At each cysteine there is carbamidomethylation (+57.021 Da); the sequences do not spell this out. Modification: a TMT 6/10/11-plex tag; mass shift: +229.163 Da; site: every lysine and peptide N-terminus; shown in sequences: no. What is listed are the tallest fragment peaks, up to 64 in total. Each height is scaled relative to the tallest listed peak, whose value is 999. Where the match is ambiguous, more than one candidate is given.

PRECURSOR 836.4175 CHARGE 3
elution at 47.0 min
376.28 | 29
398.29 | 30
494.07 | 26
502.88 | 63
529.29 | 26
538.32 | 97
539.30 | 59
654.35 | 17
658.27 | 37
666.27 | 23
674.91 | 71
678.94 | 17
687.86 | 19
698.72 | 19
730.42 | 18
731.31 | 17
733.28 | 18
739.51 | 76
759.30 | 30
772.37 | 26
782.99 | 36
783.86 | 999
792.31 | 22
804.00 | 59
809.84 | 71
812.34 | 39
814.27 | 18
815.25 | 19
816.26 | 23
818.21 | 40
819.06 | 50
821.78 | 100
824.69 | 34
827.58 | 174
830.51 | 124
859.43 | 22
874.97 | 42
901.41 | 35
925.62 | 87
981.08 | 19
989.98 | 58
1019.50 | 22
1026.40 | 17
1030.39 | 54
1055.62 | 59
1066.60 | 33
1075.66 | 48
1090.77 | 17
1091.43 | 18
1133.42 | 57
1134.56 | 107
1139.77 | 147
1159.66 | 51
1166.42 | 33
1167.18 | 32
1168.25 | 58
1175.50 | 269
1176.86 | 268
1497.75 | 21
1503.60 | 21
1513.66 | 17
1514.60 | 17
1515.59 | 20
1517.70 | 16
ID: PAMETAAEENTEQSQERK (0.99)
PTMs: only the fixed ones | Molecular formula: C97[13C]8H173N27[15N]2O39S | Theoretical neutral mass: 2506.2375 Da | Precursor error: -2.7 ppm | Bond coverage: 11 of 17 | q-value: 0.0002 | Protein: Neuronal membrane glycoprotein M6-b (Gpm6b, P35803) | Protein positions: 3-20 | Protein's organism: Mus musculus | Precursor neutral mass: 2506.231 Da | Stretches of unproven order: P1-A2, N10-T11, S14-R17
Peak annotations: 376.28 -> y1, 398.29 -> b2, 502.88 -> y6++, 529.29 -> b3, 658.27 -> b4, 674.91 -> y9++, 739.51 -> y10++, 759.30 -> b5, 772.37 -> y4-NH3, 804.00 -> y11++, 812.34 -> b6-H2O, 816.26 -> b13++, 859.43 -> y5-NH3, 874.97 -> y13++, 901.41 -> b7, 925.62 -> y14++, 989.98 -> y15++, 1030.39 -> b8, 1055.62 -> y16++, 1066.60 -> b17++, 1133.42 -> y7, 1159.66 -> b9, 1503.60 -> b12

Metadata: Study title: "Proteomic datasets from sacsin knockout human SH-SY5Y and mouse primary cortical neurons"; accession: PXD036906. This one is from Mus musculus. Digest: trypsin. Acquired with CID fragmentation. The fragment scans are low resolution (about ±0.5 m/z).